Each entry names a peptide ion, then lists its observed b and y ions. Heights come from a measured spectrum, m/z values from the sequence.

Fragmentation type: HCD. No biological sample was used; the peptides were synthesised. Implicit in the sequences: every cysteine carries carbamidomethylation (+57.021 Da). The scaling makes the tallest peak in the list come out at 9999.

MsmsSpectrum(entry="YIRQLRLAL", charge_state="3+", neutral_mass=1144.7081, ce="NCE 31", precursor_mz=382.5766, mzs=np.array([132.102, 203.139, 415.753, 433.256, 435.288, 472.295, 491.830, 507.814, 561.314, 585.408, 674.398, 713.467]), intensities=np.array([4799, 500, 9999, 700, 8798, 2900, 9999, 1800, 600, 600, 600, 1200]), ann=["y1+", "y2+", "b6++", "b3+", "y7++", "b7++", "y8++", "b8++", "b4+", "y5+", "b5+", "y6+"])

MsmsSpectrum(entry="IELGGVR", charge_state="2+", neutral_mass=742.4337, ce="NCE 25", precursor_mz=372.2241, mzs=np.array([175.119, 243.134, 251.161, 331.209, 388.230, 501.314, 630.357]), intensities=np.array([400, 3899, 200, 300, 2900, 9999, 4399]), ann=["y1+", "b2+", "y5++", "y3+", "y4+", "y5+", "y6+"])

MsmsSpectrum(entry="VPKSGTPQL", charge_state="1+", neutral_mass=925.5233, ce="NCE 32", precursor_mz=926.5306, mzs=np.array([197.128, 260.160, 325.223, 357.213, 412.255, 458.261, 469.277, 570.325, 602.314, 730.409, 795.436, 827.462]), intensities=np.array([1300, 500, 1700, 6098, 1400, 700, 500, 9999, 300, 1500, 1300, 3000]), ann=["b2+", "y2+", "b3+", "y3+", "b4+", "y4+", "b5+", "b6+", "y6+", "y7+", "b8+", "y8+"])

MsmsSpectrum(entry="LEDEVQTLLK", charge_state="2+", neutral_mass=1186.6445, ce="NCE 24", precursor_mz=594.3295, mzs=np.array([147.113, 243.134, 260.197, 358.161, 373.281, 473.266, 474.329, 487.203, 537.787, 586.272, 602.387, 701.456, 714.330, 815.378, 830.498, 928.462, 945.525, 1041.546, 1074.568]), intensities=np.array([800, 6298, 600, 1100, 300, 100, 1000, 800, 300, 400, 1999, 1700, 200, 100, 1100, 200, 9999, 200, 1800]), ann=["y1+", "b2+", "y2+", "b3+", "y3+", "y8++", "y4+", "b4+", "y9++", "b5+", "y5+", "y6+", "b6+", "b7+", "y7+", "b8+", "y8+", "b9+", "y9+"])

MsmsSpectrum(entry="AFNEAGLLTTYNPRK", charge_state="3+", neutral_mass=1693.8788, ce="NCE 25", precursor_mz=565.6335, mzs=np.array([147.113, 219.113, 333.156, 389.714, 400.267, 440.238, 462.198, 496.780, 514.310, 581.833, 617.351, 677.373, 681.872, 738.894, 778.421, 812.428, 879.468, 992.552, 1162.658]), intensities=np.array([500, 2099, 300, 100, 300, 300, 200, 500, 300, 2800, 3899, 400, 1899, 9999, 700, 500, 1100, 600, 200]), ann=["y1+", "b2+", "b3+", "y6++", "y3+", "y7++", "b4+", "y8++", "y4+", "y10++", "y11++", "y5+", "y12++", "y13++", "y6+", "y14++", "y7+", "y8+", "y10+"])

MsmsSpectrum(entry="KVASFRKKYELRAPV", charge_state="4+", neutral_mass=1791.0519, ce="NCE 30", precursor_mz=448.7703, mzs=np.array([118.086, 215.139, 286.176, 409.256, 413.240, 424.237, 442.277, 450.935, 473.303, 488.285, 498.624, 502.968, 522.303, 526.647, 552.332, 555.326, 558.998, 619.356, 630.383, 675.898, 684.404, 689.409, 703.917, 747.433, 782.952, 817.504, 847.467]), intensities=np.array([100, 1400, 200, 700, 100, 300, 1500, 200, 200, 300, 700, 400, 7900, 600, 100, 9999, 600, 100, 100, 300, 1400, 200, 500, 2800, 2700, 200, 900]), ann=["y1+", "y2+", "y3+", "b7++", "b10+++", "y7++", "y4+", "b11+++", "b8++", "y8++", "y12+++", "b12+++", "y13+++", "b13+++", "y9++", "y14+++", "b14+++", "b10++", "y10++", "b11++", "y6+", "b6+", "y11++", "y12++", "y13++", "b7+", "y7+"])

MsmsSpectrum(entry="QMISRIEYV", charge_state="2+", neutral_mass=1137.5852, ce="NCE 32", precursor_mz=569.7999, mzs=np.array([118.086, 260.106, 281.150, 340.192, 373.190, 429.729, 440.250, 511.260, 616.324, 679.377, 729.408, 766.409, 858.450, 879.493, 1010.534, 1021.514]), intensities=np.array([1899, 1000, 2600, 300, 200, 400, 100, 1800, 500, 600, 200, 6298, 1800, 9999, 1600, 500]), ann=["y1+", "b2+", "y2+", "y5++", "b3+", "b7++", "y7++", "b8++", "b5+", "y5+", "b6+", "y6+", "b7+", "y7+", "y8+", "b8+"])

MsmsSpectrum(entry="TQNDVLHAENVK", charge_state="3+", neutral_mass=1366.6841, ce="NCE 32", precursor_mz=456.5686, mzs=np.array([147.113, 230.114, 246.181, 344.156, 349.185, 360.224, 405.727, 455.261, 459.183, 489.267, 512.775, 558.252, 560.304, 569.796, 633.826, 697.363, 810.447, 879.432, 909.515, 1024.542, 1122.517]), intensities=np.array([5800, 5497, 1899, 200, 8900, 2099, 4499, 2400, 700, 2900, 2800, 300, 9999, 5000, 300, 9501, 4699, 100, 900, 400, 100]), ann=["y1+", "b2+", "y2+", "b3+", "y6++", "y3+", "y7++", "y8++", "b4+", "y4+", "y9++", "b5+", "y5+", "y10++", "y11++", "y6+", "y7+", "b8+", "y8+", "y9+", "b10+"])

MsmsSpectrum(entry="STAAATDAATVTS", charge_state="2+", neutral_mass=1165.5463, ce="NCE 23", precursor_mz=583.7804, mzs=np.array([106.050, 189.087, 207.098, 260.124, 306.166, 331.161, 402.198, 407.214, 478.251, 503.246, 549.288, 618.273, 689.310, 760.347, 765.362, 836.400, 861.395, 907.437, 960.463]), intensities=np.array([1100, 3200, 9999, 1200, 900, 2400, 1800, 1000, 500, 500, 500, 500, 800, 1200, 600, 500, 1800, 600, 900]), ann=["y1+", "b2+", "y2+", "b3+", "y3+", "b4+", "b5+", "y4+", "y5+", "b6+", "y6+", "b7+", "b8+", "b9+", "y8+", "y9+", "b10+", "y10+", "b11+"])

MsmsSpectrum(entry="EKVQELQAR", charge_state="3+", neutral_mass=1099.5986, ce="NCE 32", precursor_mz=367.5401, mzs=np.array([175.119, 244.153, 246.156, 258.145, 374.215, 422.238, 485.272, 487.299, 614.314, 616.341, 744.400]), intensities=np.array([4699, 200, 5097, 500, 9999, 700, 300, 2600, 300, 800, 200]), ann=["y1+", "y4++", "y2+", "b2+", "y3+", "y7++", "b4+", "y4+", "b5+", "y5+", "y6+"])

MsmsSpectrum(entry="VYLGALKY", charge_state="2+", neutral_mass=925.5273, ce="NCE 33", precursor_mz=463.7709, mzs=np.array([182.081, 263.139, 310.176, 332.705, 376.223, 423.260, 433.245, 494.297, 504.282, 551.319, 664.403, 827.466]), intensities=np.array([1300, 9398, 9999, 300, 200, 1999, 200, 800, 200, 5000, 5600, 1800]), ann=["y1+", "b2+", "y2+", "y6++", "b3+", "y3+", "b4+", "y4+", "b5+", "y5+", "y6+", "y7+"])

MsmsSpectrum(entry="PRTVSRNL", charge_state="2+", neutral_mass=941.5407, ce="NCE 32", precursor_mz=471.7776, mzs=np.array([132.102, 246.145, 254.161, 349.209, 406.230, 423.251, 454.277, 489.278, 541.309, 588.346, 689.394]), intensities=np.array([1428, 714, 3571, 6430, 5000, 2142, 2142, 1428, 1428, 2142, 9999]), ann=["y1+", "y2+", "b2+", "b6++", "b7++", "y7++", "b4+", "y4+", "b5+", "y5+", "y6+"])

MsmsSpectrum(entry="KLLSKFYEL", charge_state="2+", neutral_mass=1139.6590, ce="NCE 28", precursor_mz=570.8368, mzs=np.array([132.102, 242.186, 261.145, 355.270, 424.208, 440.768, 442.302, 505.289, 570.397, 699.371, 717.466, 786.403, 880.529, 899.487, 1009.572, 1012.571]), intensities=np.array([1773, 2419, 967, 2258, 645, 645, 1290, 5161, 1290, 1129, 1290, 4192, 2258, 9999, 1452, 5484]), ann=["y1+", "b2+", "y2+", "b3+", "y3+", "b7++", "b4+", "b8++", "b5+", "y5+", "b6+", "y6+", "b7+", "y7+", "b8+", "y8+"])